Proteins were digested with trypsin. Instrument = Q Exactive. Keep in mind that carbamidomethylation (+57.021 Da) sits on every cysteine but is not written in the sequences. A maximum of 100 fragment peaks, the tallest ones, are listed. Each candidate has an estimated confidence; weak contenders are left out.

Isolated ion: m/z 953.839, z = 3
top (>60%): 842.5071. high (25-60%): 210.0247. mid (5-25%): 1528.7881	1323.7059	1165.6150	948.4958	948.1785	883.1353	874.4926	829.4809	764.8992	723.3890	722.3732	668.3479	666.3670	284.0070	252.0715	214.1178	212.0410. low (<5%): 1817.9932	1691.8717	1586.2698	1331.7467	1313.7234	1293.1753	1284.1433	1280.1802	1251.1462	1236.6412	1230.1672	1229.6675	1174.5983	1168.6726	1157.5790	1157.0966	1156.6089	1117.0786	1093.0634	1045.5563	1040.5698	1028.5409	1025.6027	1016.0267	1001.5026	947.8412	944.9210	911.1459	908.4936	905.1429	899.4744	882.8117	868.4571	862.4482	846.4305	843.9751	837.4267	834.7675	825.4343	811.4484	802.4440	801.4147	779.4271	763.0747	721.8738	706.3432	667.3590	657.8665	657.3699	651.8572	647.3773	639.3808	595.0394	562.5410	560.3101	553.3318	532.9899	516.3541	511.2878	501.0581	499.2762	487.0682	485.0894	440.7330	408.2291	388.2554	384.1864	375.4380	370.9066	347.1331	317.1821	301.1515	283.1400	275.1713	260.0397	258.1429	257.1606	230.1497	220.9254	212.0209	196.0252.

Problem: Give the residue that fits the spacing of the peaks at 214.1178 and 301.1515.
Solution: Observed difference: 87.0337. Matching residue: serine (S). Residue mass: 87.0320.

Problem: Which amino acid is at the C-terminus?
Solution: K = lysine.

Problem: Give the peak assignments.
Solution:
y2	275.1713
y3	388.2554
y4	516.3541
y7	829.4809
y9	1045.5563
y10	1174.5983
y11++	651.8572
y13	1528.7881
y13++	764.8992
y14	1691.8717
y14++	846.4305
y19++	1117.0786
y20++	1165.6150
y21++	1229.6675
y22++	1280.1802
y23++	1323.7059
y23+++	882.8117
b2	214.1178
b3	301.1515
b10	1040.5698
b11	1168.6726
b12	1331.7467
b12++	666.3670
b14++	779.4271
b18++	1016.0267
b22++	1236.6412
b23++	1293.1753
y2-H2O	257.1606
y2-NH3	258.1429
y9-NH3	1028.5409
y10-NH3	1157.5790
y14-H2O++	837.4267
y20-H2O++	1156.6089
y20-NH3++	1157.0966
b3-H2O	283.1400
b4-H2O	384.1864
b12-H2O	1313.7234
b12-H2O++	657.3699
b12-NH3++	657.8665
b16-NH3++	899.4744
precursor-H2O+++	947.8412
precursor-NH3+++	948.1785
int STK	317.1821
int PSNIV	511.2878
int PSNIVK	639.3808
y21++ iso1	1230.1672

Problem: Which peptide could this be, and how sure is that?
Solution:
- NVSTKPSNIVKYPEKESEPSEKIQK | 99%